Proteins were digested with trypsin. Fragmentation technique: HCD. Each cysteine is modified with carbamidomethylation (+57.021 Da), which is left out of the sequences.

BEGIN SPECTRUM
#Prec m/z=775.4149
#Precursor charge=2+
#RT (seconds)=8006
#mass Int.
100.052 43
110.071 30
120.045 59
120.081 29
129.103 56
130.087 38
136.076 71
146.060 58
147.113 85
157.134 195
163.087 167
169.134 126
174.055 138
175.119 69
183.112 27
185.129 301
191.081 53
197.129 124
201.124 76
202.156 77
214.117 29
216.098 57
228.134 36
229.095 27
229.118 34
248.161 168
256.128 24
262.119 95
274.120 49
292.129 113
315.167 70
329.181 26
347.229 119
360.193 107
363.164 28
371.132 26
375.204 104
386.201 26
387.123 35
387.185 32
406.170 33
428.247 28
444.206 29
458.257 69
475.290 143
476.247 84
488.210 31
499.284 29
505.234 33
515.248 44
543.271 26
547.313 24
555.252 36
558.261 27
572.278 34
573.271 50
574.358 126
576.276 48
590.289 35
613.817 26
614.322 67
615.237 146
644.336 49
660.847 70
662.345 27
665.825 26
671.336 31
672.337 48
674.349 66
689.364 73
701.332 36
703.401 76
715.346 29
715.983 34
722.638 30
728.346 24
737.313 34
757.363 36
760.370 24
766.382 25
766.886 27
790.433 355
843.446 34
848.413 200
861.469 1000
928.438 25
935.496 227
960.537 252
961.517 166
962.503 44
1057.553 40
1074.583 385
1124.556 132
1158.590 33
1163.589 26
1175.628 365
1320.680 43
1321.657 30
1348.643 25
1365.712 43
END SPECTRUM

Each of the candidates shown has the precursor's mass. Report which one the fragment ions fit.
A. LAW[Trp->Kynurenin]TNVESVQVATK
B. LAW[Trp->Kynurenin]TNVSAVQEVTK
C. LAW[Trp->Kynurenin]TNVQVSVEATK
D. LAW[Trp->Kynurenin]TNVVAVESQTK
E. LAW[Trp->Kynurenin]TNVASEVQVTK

Option E. How many b and y ions does each candidate match? 12 for A, 14 for B, 13 for C, 12 for D and 17 for E.

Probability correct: 90%
Ion assignments:
- y1-H2O, 129.103
- y1-NH3, 130.087
- y1, 147.113
- a2, 157.134
- int VT-H2O, 183.112
- b2, 185.129
- int VT, 201.124
- int NV, 214.117
- int TN, 216.098
- int VQ, 228.134
- int EV, 229.118
- y2, 248.161
- int AW[Trp->Kynurenin], 262.119
- int W[Trp->Kynurenin]T-H2O, 274.120
- int W[Trp->Kynurenin]T, 292.129
- int TNV, 315.167
- int QVT, 329.181
- y3, 347.229
- int AW[Trp->Kynurenin]T, 363.164
- b3, 375.204
- int TNVA, 386.201
- y4-NH3, 458.257
- y4, 475.290
- b4, 476.247
- b5-H2O, 572.278
- b5-NH3, 573.271
- y5, 574.358
- b5, 590.289
- b6-NH3, 672.337
- y12-H2O(2+), 674.349
- b6, 689.364
- y6, 703.401
- y7, 790.433
- y8, 861.469
- y9, 960.537
- y10-NH3, 1057.553
- y10, 1074.583
- y11, 1175.628
- y12, 1365.712